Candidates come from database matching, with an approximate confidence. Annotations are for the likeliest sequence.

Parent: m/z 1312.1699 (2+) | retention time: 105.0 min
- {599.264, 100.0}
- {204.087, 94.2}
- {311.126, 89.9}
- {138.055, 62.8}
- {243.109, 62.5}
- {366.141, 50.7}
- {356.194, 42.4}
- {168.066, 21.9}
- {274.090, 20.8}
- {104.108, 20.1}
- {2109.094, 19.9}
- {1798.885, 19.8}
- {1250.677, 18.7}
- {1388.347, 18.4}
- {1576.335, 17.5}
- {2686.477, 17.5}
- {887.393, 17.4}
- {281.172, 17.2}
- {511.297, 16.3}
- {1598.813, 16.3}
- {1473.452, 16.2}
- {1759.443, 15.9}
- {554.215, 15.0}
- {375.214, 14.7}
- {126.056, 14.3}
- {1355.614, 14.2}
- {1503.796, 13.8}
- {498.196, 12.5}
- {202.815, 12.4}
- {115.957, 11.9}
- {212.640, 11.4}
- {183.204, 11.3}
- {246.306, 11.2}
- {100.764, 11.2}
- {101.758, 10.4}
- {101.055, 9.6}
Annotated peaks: b2 = 243.109, b3 = 356.194, y16 = 1798.885, y11 = 1250.677, y14 = 1598.813
Proposed peptides:
#1 NQLC[Carbamidomethyl]PVIEASFNGMYADLLQLVK, 0.60
Measured neutral mass: 2622.325 Da

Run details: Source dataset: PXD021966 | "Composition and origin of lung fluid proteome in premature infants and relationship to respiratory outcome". Organism(s): Homo sapiens. Sample details: material: tracheal aspirate; clinical group: intubated premature infant with lung injury. Proteolysis: trypsin. Precursors were fragmented using HCD; instrument: Q Exactive.